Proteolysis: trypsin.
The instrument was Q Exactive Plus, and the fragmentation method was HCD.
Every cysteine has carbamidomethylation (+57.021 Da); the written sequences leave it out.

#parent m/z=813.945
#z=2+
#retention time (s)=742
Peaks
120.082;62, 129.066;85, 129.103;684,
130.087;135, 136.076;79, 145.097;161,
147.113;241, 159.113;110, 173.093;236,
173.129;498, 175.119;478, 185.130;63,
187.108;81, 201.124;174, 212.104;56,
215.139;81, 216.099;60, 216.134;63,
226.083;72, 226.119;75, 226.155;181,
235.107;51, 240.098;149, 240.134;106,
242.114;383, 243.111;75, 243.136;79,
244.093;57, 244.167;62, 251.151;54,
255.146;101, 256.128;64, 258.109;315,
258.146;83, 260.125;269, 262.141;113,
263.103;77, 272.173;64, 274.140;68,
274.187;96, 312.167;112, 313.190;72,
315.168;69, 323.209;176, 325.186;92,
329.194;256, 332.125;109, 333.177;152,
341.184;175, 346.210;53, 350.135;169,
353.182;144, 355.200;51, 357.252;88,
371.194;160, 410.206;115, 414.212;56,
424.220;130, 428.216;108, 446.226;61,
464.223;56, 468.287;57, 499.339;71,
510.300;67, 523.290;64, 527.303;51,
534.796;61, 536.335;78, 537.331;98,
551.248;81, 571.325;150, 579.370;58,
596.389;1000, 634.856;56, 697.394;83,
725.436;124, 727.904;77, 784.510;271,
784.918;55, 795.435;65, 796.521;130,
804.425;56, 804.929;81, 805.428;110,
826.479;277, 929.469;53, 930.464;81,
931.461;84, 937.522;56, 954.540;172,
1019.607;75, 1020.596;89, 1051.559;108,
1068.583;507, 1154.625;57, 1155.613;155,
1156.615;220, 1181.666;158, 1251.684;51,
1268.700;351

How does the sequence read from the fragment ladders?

Given a precursor m/z of 813.945 and a charge of 2+, the neutral mass equals 1625.875 Da.

The y-ion series, read from the C-terminus, with a start of 19.018 (water plus a proton):
y1 175.119: +156.101 = R
y2 274.187: +99.068 = V
y4 499.339: +225.152 = a gap (could be K + P, in either order)
y5 596.389: +97.050 = P
y6 725.436: +129.047 = E
y7 826.479: +101.043 = T
y8 954.540: +128.061 = Q
y9 1068.583: +114.043 = N
y10 1181.666: +113.083 = L/I
y11 1268.700: +87.034 = S
From: last y ion; to: whole peptide (MH+); difference: 358.18 = unidentified residues

Reading the b ions from the N-terminus, with a proton (1.007) as the start:
b2 173.093: +172.086 = a gap (could be A + T, in either order)
b3 260.125: +87.032 = S
b5 446.226: +186.101 = a gap (could be S + V, in either order)

b 260.125 plus y 1268.700 differs from the neutral mass plus two protons by 99.07 = V

Sequence with mass gaps: <gap 172.086>SVSLNQTEP<gap 225.152>VR. Mass does not tell L from I, so L stands for either.

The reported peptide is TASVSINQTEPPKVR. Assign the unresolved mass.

- TA: calculated 172.085, observed 172.086
- PK: calculated 225.148, observed 225.152
Whole peptide: calculated 1625.874 Da, measured 1625.875.

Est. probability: 99%
Marked peaks: a(2) = 145.10, b(2) = 173.09, y(1) = 175.12, int. ASV-18 = 240.13, b(3)-18 = 242.11, int. SVS-18 = 256.13, int. ASV = 258.15, b(3) = 260.13, int. SVS = 274.14, y(2) = 274.19, int. SIN = 315.17, int. PPK = 323.21, b(4)-18 = 341.18, b(5)-18 = 428.22, b(5) = 446.23, y(4) = 499.34, y(9)^2 = 534.80, y(5) = 596.39, y(11)^2 = 634.86, y(6) = 725.44, y(13)^2 = 727.90, prec-17^2 = 805.43, y(7) = 826.48, y(8)-17 = 937.52, y(8) = 954.54, y(9)-17 = 1051.56, y(9) = 1068.58, y(10) = 1181.67, y(11)-17 = 1251.68, y(11) = 1268.70